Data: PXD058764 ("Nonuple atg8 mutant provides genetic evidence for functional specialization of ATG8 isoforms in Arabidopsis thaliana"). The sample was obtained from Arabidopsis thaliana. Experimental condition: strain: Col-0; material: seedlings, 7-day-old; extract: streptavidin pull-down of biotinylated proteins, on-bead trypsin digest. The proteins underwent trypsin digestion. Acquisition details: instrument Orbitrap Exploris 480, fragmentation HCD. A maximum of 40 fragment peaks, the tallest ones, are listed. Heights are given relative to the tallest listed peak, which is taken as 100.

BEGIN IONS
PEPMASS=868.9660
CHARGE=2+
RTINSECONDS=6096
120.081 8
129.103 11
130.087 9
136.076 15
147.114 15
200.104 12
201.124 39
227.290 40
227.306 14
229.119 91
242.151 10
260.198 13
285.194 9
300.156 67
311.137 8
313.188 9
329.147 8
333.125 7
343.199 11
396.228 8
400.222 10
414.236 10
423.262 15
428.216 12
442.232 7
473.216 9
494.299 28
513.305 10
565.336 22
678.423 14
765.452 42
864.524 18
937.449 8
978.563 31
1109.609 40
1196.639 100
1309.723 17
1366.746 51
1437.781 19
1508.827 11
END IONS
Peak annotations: 147.114 [y1], 260.198 [y2], 423.262 [y3], 494.299 [y4], 565.336 [y5], 678.423 [y6], 765.452 [y7], 864.524 [y8], 978.563 [y9], 1109.609 [y10], 1196.639 [y11], 1309.723 [y12], 1366.746 [y13], 1437.781 [y14], 1508.827 [y15], 229.119 [b2], 300.156 [b3], 428.216 [b5], 129.103 [y1-H2O], 130.087 [y1-NH3], 201.124 [a2], 400.222 [a5], 200.104 [AAG internal], 242.151 [AGL internal], 313.188 [AAGL internal], 329.147 [EAAG internal], 333.125 [SMN internal], 343.199 [SLAA internal], 414.236 [NVSL internal], 136.076 [Y immonium]
Possible sequences:
  VEAAGLSMNVSLAAYLK - 99%
Modified residues: none; Theoretical neutral mass: 1735.9179 Da; Precursor mass error: -0.2 ppm; Cleavages seen: 15 of 16; Order not fixed by the main ion series: V1-E2